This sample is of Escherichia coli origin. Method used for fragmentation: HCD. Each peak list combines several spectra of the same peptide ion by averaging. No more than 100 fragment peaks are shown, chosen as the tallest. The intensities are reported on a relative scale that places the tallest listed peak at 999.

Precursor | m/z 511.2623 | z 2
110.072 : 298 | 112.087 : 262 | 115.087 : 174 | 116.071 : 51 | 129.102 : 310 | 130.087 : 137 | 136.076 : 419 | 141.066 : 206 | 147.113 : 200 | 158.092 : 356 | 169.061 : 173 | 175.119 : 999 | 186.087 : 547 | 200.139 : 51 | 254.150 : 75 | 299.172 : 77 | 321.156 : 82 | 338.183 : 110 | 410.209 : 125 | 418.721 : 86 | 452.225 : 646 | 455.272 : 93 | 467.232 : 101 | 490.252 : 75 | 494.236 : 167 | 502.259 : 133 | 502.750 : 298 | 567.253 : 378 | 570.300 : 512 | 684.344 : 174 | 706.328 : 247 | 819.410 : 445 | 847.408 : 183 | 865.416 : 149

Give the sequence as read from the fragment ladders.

The precursor is at m/z 511.2623, its charge is 2+, and its neutral mass is 1020.510 Da.

Reading from the C-terminal end, the y series starts at water plus a proton (19.018):
y1 175.119: +156.101 = R
y2 338.183: +163.064 = Y
y3 452.225: +114.042 = N
y4 567.253: +115.028 = D
The whole peptide (MH+) lies 454.26 above the last y ion, matching a gap that this step does not resolve

Reading the b ions from the N-terminus, with a proton (1.007) as the start:
b2 186.087: +185.080 = a gap that may be A + N, or G + Q (this step gives no order)
b3 299.172: +113.085 = L/I
b4 455.272: +156.100 = R
b5 570.300: +115.028 = D
b6 684.344: +114.044 = N
b7 847.408: +163.064 = Y
Gap between the last b ion and the whole peptide (MH+, less water): 156.10 = R

These steps get as far as [gap 185.080]LRDNYR, leaving the gaps open. L = Leu or Ile.

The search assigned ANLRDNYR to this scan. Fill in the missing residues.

Gap 185.080 -> AN (185.080)
The whole peptide comes to 1020.510 Da, against 1020.510 measured.

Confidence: 99%
Peak annotations:
* 112.087 = immonium R-NH3
* 136.076 = immonium Y
* 158.092 = a2
* 169.061 = b2-NH3
* 175.119 = y1
* 186.087 = b2
* 299.172 = b3
* 321.156 = y2-NH3
* 338.183 = y2
* 410.209 = y6-NH3^2
* 418.721 = y6^2
* 452.225 = y3
* 455.272 = b4
* 467.232 = y7-NH3^2
* 502.259 = precursor-H2O^2
* 502.750 = precursor-NH3^2
* 567.253 = y4
* 570.300 = b5
* 684.344 = b6
* 706.328 = y5-NH3
* 819.410 = y6-NH3
* 847.408 = b7